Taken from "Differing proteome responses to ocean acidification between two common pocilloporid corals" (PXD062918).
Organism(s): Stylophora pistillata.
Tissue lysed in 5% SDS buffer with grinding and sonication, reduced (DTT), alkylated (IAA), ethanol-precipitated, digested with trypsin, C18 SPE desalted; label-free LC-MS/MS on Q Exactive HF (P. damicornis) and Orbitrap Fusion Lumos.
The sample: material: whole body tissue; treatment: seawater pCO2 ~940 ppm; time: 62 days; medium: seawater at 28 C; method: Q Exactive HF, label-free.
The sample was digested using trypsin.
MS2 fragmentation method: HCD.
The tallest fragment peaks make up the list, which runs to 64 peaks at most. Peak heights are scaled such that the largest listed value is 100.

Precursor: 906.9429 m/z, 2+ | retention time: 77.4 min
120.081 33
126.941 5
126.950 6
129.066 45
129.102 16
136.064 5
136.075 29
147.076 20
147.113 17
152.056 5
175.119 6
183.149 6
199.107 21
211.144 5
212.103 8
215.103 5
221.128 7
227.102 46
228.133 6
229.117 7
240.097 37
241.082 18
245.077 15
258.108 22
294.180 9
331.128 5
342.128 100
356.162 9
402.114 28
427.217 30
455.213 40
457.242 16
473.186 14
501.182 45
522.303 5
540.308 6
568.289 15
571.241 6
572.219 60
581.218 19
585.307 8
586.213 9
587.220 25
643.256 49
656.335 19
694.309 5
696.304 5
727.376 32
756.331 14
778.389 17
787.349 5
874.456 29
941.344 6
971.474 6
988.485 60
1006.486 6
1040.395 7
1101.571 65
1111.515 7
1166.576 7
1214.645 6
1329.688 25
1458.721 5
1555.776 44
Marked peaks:
| m/z | ion |
|---|---|
| 342.13 | int PED |
| 1101.57 | y9 |
| 988.49 | y8 |
| 227.10 | int PE |
| 1555.78 | y13 |
| 455.21 | int PEDI |
| 240.10 | b2-H2O |
| 120.08 | imm. F |
| 727.38 | y6 |
| 136.08 | imm. Y |
| 1329.69 | y11 |
| 258.11 | b2 |
| 199.11 | int PE-CO |
| 581.22 | b5-H2O |
| 656.34 | y5 |
| 241.08 | b2-NH3 |
| 778.39 | y13++ |
| 147.11 | y1 |
| 129.10 | y1-H2O |
| 457.24 | y3 |
| 245.08 | int ED |
| 294.18 | y2 |
| 585.31 | y4 |
| 229.12 | int DI |
| 1214.65 | y10 |
| 228.13 | int IN |
| 1458.72 | y12 |
| 694.31 | b6-H2O |
Potential peptides: {"EQPEDIINFAAQYFK": "99%"}
Modified residues: none | Formula: C84H121N19O26 | Theoretical neutral mass: 1811.8730 Da | Intensity explained: 59% | Protein match: Sperm surface protein Sp17 (SPA17, A0A2B4SE65) | Protein's organism: Stylophora pistillata | Measured neutral mass: 1811.871 Da